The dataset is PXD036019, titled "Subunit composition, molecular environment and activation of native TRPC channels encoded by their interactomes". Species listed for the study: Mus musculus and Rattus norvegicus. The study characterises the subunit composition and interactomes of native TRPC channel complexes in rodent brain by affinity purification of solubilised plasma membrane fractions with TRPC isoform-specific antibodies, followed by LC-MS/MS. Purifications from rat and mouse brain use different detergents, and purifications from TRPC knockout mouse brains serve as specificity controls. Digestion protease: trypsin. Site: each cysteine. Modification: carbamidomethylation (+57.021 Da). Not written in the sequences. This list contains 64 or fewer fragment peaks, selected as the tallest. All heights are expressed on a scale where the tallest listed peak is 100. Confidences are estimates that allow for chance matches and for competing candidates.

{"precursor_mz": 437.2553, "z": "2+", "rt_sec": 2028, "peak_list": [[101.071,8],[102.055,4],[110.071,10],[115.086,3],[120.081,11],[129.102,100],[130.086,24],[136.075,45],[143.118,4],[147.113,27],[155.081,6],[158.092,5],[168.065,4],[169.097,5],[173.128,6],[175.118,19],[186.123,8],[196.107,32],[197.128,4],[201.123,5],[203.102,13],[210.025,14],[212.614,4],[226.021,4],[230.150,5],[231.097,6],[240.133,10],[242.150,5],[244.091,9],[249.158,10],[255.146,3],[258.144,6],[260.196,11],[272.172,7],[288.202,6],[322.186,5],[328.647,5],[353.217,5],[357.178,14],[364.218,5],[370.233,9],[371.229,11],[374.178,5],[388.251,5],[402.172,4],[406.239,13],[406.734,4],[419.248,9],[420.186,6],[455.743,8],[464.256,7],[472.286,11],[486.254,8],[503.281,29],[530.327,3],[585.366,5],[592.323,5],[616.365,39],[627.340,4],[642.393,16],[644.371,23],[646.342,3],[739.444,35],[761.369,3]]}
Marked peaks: 147.113 = y1 | 260.196 = y2 | 388.251 = y3 | 503.281 = y4 | 616.365 = y5 | 258.144 = b2 | 371.229 = b3 | 486.254 = b4 | 129.102 = y1-18 | 130.086 = y1-17 | 364.218 = y6-17^2 | 240.133 = b2-18 | 353.217 = b3-18 | 102.055 = a1 | 230.150 = a2 | 357.178 = internal-IDQ | 101.071 = imm Q
Assignment: [Formyl]-TKIDQLK - 0.60 or T[Formyl]KIDQLK - 0.20 or TK[Formyl]IDQLK - 0.10
Same sequence; the site is what is uncertain.
Observed mass: 872.496 Da